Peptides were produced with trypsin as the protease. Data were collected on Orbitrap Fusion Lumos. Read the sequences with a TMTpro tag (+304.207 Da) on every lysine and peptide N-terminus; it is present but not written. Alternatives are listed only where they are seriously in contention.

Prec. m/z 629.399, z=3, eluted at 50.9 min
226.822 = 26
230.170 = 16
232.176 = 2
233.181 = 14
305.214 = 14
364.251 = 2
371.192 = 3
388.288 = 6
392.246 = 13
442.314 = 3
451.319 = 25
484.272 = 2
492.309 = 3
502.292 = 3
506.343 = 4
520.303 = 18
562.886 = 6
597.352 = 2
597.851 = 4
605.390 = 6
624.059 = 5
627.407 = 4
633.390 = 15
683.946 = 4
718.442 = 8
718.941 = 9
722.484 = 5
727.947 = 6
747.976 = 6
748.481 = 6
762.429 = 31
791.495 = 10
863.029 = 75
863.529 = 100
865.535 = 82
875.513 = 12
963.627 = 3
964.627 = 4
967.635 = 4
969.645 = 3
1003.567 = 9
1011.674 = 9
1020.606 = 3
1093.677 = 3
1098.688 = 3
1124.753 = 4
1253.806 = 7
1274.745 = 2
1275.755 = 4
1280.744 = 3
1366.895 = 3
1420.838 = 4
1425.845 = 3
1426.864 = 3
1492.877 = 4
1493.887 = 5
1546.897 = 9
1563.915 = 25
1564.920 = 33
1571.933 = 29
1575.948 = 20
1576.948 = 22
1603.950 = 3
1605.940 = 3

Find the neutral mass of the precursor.
It is 1885.175 Da, since (m/z − 1.00728) × 3 gives that value.

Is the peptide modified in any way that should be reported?
The answer is no.

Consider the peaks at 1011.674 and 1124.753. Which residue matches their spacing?
The gap comes to 113.079. The residue that fits is leucine or isoleucine (L/I), residue mass 113.084.

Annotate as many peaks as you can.
451.319 y1, 442.314 y2(2+), 1011.674 y3, 506.343 y3(2+), 1124.753 y4, 562.886 y4(2+), 1253.806 y5, 627.407 y5(2+), 1366.895 y6, 683.946 y6(2+), 747.976 y7(2+), 392.246 b1, 520.303 b2, 633.390 b3, 762.429 b4, 875.513 b5, 1003.567 b6, 718.442 b7(2+), 502.292 b2-H2O, 364.251 a1, 492.309 a2, 605.390 a3, 371.192 int(QIE), 484.272 int(QIEI), 305.214 tag ion, 718.941 b7(2+) isotope, 748.481 y7(2+) isotope

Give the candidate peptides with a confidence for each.
SQIEIQKK (confidence 99%)

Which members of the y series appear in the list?
y1, y2, y3, y4, y5, y6 and y7.

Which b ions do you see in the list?
b1, b2, b3, b4, b5, b6 and b7.

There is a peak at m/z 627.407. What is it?
m/z 627.407 represents y5(2+), namely the last 5 residues (EIQKK), charge 2+.

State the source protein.
OmpH protein (ompH, Q6MMX8), residues 103 to 110.